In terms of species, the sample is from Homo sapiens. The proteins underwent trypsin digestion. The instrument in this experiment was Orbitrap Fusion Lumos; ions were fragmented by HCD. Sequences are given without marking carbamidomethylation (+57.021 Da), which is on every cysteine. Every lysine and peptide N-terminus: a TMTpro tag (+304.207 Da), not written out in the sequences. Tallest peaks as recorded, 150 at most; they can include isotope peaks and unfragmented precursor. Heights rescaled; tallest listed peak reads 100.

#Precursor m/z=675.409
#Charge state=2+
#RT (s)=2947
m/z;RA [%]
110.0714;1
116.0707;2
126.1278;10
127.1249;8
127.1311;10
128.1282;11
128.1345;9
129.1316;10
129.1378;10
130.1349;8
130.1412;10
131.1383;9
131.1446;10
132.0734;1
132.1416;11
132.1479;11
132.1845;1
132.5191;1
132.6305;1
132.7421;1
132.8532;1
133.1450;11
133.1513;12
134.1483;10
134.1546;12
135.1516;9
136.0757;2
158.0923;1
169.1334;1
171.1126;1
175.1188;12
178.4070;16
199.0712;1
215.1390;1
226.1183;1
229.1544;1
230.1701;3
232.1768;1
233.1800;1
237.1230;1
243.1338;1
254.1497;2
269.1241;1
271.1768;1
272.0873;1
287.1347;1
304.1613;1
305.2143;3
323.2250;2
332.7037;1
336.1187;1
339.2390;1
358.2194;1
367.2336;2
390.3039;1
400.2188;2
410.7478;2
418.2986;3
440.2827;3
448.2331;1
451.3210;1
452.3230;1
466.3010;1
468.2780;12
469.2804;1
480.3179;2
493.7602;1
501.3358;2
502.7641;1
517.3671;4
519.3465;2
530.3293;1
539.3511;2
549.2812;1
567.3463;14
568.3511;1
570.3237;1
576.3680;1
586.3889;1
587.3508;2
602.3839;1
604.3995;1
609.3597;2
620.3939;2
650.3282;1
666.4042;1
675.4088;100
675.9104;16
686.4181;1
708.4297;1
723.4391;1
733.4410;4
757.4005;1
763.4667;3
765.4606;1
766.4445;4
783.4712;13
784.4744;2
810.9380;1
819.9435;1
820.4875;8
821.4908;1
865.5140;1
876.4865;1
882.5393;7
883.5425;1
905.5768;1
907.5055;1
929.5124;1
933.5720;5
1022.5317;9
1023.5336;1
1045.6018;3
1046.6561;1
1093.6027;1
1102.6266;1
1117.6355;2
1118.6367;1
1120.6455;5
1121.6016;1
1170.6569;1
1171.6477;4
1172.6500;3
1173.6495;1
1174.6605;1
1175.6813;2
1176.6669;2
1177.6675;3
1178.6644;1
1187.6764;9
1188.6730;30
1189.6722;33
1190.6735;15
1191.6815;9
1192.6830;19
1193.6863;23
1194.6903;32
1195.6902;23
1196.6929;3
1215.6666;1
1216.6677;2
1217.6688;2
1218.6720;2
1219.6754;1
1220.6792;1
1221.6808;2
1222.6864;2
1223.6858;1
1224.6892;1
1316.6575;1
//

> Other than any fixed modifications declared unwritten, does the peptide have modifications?
No, nothing to report.

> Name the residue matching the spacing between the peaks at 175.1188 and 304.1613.
Difference 129.0425, in line with glutamate (E) (residue mass 129.0426).

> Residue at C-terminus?
Arginine, i.e. R.

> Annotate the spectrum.
| m/z | ion |
|---|---|
| 175.1188 | y1 |
| 304.1613 | y2 |
| 530.3293 | y4 |
| 587.3508 | y5 |
| 686.4181 | y6 |
| 783.4712 | y7 |
| 882.5393 | y8 |
| 468.2780 | b1 |
| 567.3463 | b2 |
| 763.4667 | b4 |
| 820.4875 | b5 |
| 933.5720 | b6 |
| 1046.6561 | b7 |
| 158.0923 | y1-NH3 |
| 287.1347 | y2-NH3 |
| 400.2188 | y3-NH3 |
| 570.3237 | y5-NH3 |
| 765.4606 | y7-H2O |
| 766.4445 | y7-NH3 |
| 865.5140 | y8-NH3 |
| 440.2827 | a1 |
| 539.3511 | a2 |
| 905.5768 | a6 |
| 666.4042 | prec-H2O(2+) |
| 675.4088 | prec(2+) |
| 254.1497 | internal PVG |
| 367.2336 | internal PVGL |
| 480.3179 | internal PVGLL |
| 609.3597 | internal PVGLLE |
| 136.0757 | immonium Y |
| 305.2143 | whole tag |
| 126.1278 | reporter |
| 127.1249 | reporter |
| 127.1311 | reporter |
| 128.1282 | reporter |
| 128.1345 | reporter |
| 129.1316 | reporter |
| 129.1378 | reporter |
| 130.1349 | reporter |
| 130.1412 | reporter |
| 131.1383 | reporter |
| 131.1446 | reporter |
| 132.1416 | reporter |
| 132.1479 | reporter |
| 133.1450 | reporter |
| 133.1513 | reporter |
| 134.1483 | reporter |
| 134.1546 | reporter |
| 135.1516 | reporter |
| 469.2804 | b1 M+1 |
| 568.3511 | b2 M+1 |
| 675.9104 | prec(2+) M+1 |
| 784.4744 | y7 M+1 |
| 821.4908 | b5 M+1 |
| 883.5425 | y8 M+1 |

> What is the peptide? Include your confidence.
1. YVPVGLLER (prob. 0.99)